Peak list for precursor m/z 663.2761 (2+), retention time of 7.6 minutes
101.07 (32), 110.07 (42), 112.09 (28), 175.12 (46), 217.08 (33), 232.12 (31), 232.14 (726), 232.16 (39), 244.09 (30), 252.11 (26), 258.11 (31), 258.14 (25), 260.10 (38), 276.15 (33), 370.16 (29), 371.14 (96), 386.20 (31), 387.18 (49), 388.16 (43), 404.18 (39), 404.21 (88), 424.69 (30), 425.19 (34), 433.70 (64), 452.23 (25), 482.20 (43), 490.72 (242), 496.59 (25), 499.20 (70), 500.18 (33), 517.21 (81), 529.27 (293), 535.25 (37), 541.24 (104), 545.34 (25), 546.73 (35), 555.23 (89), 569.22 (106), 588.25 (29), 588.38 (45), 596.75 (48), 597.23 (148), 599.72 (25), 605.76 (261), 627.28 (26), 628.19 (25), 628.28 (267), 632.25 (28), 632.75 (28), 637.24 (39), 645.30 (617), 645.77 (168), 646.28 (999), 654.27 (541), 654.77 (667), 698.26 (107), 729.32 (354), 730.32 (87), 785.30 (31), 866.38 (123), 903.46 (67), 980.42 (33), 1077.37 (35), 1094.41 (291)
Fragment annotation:
175.12 y1 +R
232.14 y2 +G
404.18 y4 +GD
541.24 y5 +H
628.28 y6 +S
729.32 y7 +T
866.38 y8 +H
433.70 y8++
980.42 y9 +N
490.72 y9++
555.23 y10++ +E
605.76 y11++ +T
217.08 b2 +DT
597.23 b5 +ENH
698.26 b6 +T
785.30 b7 +S
1094.41 b10 +HGD
424.69 y8-H2O++
425.19 y8-NH3++
482.20 y9-NH3++
546.73 y10-NH3++
596.75 y11-H2O++
1077.37 b10-NH3
654.27 p-H2O++
654.77 p-NH3++
244.09 internal-EN
252.11 internal-NH
110.07 imm H
112.09 imm R-NH3
Match: DTENHTSHGDGR - confident
Precursor error: -1.2 ppm | Intensity explained: 57% | Species: Homo sapiens | Order not shown by the fragments: G9-D10

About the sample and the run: The sample material stems from Homo sapiens. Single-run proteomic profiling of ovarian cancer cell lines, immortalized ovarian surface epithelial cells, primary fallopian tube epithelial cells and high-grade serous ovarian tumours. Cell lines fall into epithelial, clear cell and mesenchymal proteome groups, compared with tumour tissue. Experimental condition: material: cell line; strain: 59M. The protease here was trypsin. The fragmentation method was HCD.